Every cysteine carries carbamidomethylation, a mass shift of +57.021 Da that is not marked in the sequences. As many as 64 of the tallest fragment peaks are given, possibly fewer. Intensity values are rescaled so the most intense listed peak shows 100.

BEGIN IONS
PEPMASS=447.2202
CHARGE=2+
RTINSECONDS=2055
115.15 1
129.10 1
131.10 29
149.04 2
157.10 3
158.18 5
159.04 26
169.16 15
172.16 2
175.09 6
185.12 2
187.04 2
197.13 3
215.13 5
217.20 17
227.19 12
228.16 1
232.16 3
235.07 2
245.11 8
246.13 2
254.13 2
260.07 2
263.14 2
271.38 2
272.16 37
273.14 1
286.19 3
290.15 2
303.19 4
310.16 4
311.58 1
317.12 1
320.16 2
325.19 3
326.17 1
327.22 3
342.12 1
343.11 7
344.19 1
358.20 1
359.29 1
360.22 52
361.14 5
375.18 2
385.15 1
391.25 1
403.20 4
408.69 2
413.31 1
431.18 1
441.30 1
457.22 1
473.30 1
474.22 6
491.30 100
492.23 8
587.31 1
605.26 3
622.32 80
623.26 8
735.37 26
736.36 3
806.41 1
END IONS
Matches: {"SALMMGAGR": "99%"}
Mods: none | Elemental formula: C35H64N12O11S2 | Precursor mass error: -0.1 ppm | Matched intensity: 78% | Bond coverage: 7 of 8 | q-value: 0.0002 | Source protein: Glutathione-dependent formaldehyde dehydrogenase (HKX05_19815, A0A7Y7QYK4) | Order not fixed by the main ion series: S1-A2
Assignments:
131.10: a2
157.10: y1-H2O
158.18: y1-NH3
159.04: b2
175.09: y1
215.13: y2-NH3
232.16: y2
272.16: b3
286.19: y3-NH3
303.19: y3
343.11: y4-NH3
360.22: y4
361.14: y4 isotope
403.20: b4
474.22: y5-NH3
491.30: y5
492.23: y5 isotope
605.26: y6-NH3
622.32: y6
623.26: y6 isotope
735.37: y7
736.36: y7 isotope

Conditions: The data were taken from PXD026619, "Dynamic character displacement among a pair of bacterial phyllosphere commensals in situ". The study covers Rhizobium sp. Leaf68 and Sphingomonas sp. Leaf257. For digestion, trypsin was used. Fragmentation: HCD; instrument: Orbitrap Fusion. Low-resolution MS/MS; allow 0.5 m/z on fragment masses.